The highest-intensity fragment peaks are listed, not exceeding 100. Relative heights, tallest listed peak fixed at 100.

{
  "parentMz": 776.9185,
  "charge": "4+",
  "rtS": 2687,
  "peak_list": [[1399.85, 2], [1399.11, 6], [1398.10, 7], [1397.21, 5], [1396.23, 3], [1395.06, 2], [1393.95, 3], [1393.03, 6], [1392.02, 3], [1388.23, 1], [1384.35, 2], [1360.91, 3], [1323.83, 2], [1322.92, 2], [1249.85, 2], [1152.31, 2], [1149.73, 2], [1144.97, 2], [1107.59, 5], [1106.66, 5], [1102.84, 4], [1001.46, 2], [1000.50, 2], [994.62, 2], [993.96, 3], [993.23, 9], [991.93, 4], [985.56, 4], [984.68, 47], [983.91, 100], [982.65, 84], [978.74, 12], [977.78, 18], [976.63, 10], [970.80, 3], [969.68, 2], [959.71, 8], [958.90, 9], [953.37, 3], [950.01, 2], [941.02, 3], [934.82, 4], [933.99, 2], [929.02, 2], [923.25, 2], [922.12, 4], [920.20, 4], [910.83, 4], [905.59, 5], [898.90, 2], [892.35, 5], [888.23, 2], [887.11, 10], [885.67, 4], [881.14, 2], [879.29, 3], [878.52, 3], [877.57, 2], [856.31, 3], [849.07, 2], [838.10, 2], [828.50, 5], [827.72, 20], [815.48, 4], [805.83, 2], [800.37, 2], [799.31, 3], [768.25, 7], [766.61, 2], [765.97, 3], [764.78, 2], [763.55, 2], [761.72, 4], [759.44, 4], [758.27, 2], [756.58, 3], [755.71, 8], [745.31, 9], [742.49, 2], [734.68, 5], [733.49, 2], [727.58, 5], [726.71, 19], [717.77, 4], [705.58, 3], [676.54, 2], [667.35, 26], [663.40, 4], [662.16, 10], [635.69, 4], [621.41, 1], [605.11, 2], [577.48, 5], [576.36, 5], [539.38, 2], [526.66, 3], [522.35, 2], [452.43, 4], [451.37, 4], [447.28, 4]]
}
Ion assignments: 447.28 (y5), 452.43 (b1), 539.38 (b2), 576.36 (y6), 662.16 (y10 2+), 667.35 (y13 3+), 726.71 (y11 2+), 827.72 (b9 2+), 887.11 (b15 3+), 958.90 (b18 3+), 977.78 (b19 3+), 1106.66 (b7)
Call: [TMTpro]-FSTYTSDK[TMTpro]DENK[TMTpro]LSEASGGR
Assignment confidence: almost certain, 99%
Modified residues: a TMTpro tag on the N-terminus, a TMTpro tag on K8 and a TMTpro tag on K12
Chemical formula: C115[13C]21H217N29[15N]6O46
Theoretical neutral mass: 3103.6244 Da
Matched intensity: 20%
Cleavages seen: 9 of 19
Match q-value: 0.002
Protein: Zinc finger CCCH domain-containing protein 15 (ZC3H15, Q8WU90)
Position in protein: 355-374
Organism: Homo sapiens
Measured neutral mass: 3103.645 Da
Residues the ladder does not order: T3-D7, K8-D9, N11-S14, A16-G18

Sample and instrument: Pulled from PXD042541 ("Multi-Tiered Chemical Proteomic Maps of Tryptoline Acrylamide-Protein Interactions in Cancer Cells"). In terms of species, the sample is from Homo sapiens. Cleaved with trypsin. Ions fragmented via CID. Fragment m/z values are accurate only to about 0.5.